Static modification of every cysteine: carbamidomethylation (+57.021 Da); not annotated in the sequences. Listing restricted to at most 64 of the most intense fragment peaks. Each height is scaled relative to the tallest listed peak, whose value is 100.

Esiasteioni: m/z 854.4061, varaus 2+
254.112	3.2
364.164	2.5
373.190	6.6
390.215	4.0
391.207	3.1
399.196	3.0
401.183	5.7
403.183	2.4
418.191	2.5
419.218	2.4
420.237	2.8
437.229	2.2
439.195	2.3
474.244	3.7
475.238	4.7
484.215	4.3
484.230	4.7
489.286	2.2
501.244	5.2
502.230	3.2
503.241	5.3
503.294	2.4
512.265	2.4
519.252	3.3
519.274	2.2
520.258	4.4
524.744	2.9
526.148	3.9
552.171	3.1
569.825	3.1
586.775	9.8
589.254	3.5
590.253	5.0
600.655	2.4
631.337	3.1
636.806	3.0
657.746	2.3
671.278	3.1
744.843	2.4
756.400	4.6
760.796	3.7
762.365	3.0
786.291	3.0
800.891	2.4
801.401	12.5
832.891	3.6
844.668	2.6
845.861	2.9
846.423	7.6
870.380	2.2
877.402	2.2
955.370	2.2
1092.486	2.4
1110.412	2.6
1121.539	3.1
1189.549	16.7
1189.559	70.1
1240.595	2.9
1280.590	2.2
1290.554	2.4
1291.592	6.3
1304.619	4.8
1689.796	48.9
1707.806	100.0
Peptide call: QAAFTPDMNTEVEVR - good, 90%
Elemental formula: C72H114N20O26S | Explained intensity: 11% | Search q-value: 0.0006 | Protein match: Ligand-binding SRPBCC domain protein (CCNA_03880, A0A0H3IA75) | Protein positions: 83-97 | Organism: Caulobacter vibrioides | Precursor neutral mass: 1706.798 Da
Peak annotations: b(3)-NH3 at 254.112; b(4)-NH3 at 401.183; b(5)-H2O at 501.244; b(5)-NH3 at 502.230; b(5) at 519.252; y(5) at 631.337; y(7) at 846.423; y(9) at 1092.486; y(10) at 1189.549

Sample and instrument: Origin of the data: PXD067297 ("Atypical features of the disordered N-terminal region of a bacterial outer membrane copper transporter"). Organism: Caulobacter vibrioides NA1000. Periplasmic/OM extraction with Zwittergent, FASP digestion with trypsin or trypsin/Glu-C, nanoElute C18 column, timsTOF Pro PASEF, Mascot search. Experimental condition: strain: NA1000; medium: PYE. The peptides result from digestion with trypsin. MS/MS acquired on timsTOF Pro.